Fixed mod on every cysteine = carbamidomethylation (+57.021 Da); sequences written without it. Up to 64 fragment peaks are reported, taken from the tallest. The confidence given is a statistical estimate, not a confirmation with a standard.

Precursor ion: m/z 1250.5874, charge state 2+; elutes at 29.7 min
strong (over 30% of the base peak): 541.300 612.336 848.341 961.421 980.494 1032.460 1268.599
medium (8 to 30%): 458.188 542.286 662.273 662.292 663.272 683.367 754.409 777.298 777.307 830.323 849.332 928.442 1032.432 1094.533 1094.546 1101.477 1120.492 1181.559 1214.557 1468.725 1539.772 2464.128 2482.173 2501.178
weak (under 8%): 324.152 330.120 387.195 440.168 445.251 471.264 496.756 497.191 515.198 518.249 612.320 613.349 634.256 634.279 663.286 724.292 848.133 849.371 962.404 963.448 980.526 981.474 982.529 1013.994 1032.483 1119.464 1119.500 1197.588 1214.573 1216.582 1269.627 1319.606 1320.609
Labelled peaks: 541.300 (y5); 612.336 (y6 +A); 683.367 (y7 +A); 754.409 (y8 +A); 980.494 (y10 +PE); 1094.546 (y11 +N); 1181.559 (y12 +S); 1268.599 (y13 +S); 1468.725 (y15 +SL); 1539.772 (y16 +A); 458.188 (b4); 662.273 (b6 +GF); 777.307 (b7 +D); 848.341 (b8 +A); 961.421 (b9 +L); 1032.460 (b10 +A); 1119.500 (b11 +S); 1319.606 (b13 +LS); 497.191 (b5-H2O); 830.323 (b8-H2O); 1101.477 (b11-H2O); 1214.573 (b12-H2O); 634.279 (a6); 1320.609 (b13 isotope)
Proposed peptide: (ac)-TDAQGFDALASLSSNPEAAAPAEPK - 0.99
Mods: acetylation on the N-terminus
Formula: C107H166N28O41
Monoisotopic mass: 2499.1765 Da
Intensity explained: 67%
Bonds covered: 15 of 24
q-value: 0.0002
Protein match: Small ribosomal subunit protein uS9 (rpsI, Q9A8H6)
Location: 2-26
Taxon: Caulobacter vibrioides
Observed mass: 2499.160 Da
Order taken from the database: T1-Q4, G5-F6, P16-E17, P21-K25

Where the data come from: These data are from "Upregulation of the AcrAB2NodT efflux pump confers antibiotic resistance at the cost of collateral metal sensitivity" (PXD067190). The biological material was derived from Caulobacter vibrioides. Conditions of this sample: material: whole cells (total protein fraction). Protein cleavage by trypsin. Tandem mass spectra were obtained on timsTOF Pro.